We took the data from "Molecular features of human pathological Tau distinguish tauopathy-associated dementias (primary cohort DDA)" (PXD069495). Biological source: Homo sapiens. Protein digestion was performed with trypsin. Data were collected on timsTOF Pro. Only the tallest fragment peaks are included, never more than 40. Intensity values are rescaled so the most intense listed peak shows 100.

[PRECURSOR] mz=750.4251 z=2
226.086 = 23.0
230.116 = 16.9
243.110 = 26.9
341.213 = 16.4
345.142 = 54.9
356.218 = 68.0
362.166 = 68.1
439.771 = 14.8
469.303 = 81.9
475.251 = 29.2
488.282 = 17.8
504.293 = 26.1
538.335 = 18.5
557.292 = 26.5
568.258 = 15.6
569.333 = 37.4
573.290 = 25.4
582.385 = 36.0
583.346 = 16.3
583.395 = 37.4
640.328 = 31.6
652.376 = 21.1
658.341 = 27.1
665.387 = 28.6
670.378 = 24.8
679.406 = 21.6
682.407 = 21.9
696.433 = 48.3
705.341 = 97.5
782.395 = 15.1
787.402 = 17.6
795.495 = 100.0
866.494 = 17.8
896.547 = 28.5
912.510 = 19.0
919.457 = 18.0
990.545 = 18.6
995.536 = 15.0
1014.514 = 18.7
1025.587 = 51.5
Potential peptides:
#1 IIELLNVTELTQN, 0.99
Calculated mass: 1498.8243 Da; Error: +7.6 ppm; Share of listed intensity explained: 56%; Bonds covered: 8 of 12; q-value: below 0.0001; Species: Homo sapiens; Observed mass: 1498.836 Da; Specificity: one end was not made by the enzyme; Residues whose order the peaks leave open: I1-E3, T11-N13
Assignments:
226.086 = 23.0 (unassigned)
230.116 = 16.9 (unassigned)
243.110 = 26.9 (y2-18)
341.213 = 16.4 (unassigned)
345.142 = 54.9 (y3-17)
356.218 = 68.0 (b3)
362.166 = 68.1 (y3)
439.771 = 14.8 (unassigned)
469.303 = 81.9 (b4)
475.251 = 29.2 (y4)
488.282 = 17.8 (unassigned)
504.293 = 26.1 (unassigned)
538.335 = 18.5 (unassigned)
557.292 = 26.5 (unassigned)
568.258 = 15.6 (unassigned)
569.333 = 37.4 (unassigned)
573.290 = 25.4 (unassigned)
582.385 = 36.0 (b5)
583.346 = 16.3 (unassigned)
583.395 = 37.4 (unassigned)
640.328 = 31.6 (unassigned)
652.376 = 21.1 (unassigned)
658.341 = 27.1 (unassigned)
665.387 = 28.6 (unassigned)
670.378 = 24.8 (unassigned)
679.406 = 21.6 (b6-17)
682.407 = 21.9 (unassigned)
696.433 = 48.3 (b6)
705.341 = 97.5 (y6)
782.395 = 15.1 (unassigned)
787.402 = 17.6 (unassigned)
795.495 = 100.0 (b7)
866.494 = 17.8 (unassigned)
896.547 = 28.5 (b8)
912.510 = 19.0 (unassigned)
919.457 = 18.0 (unassigned)
990.545 = 18.6 (unassigned)
995.536 = 15.0 (unassigned)
1014.514 = 18.7 (y9-17)
1025.587 = 51.5 (b9)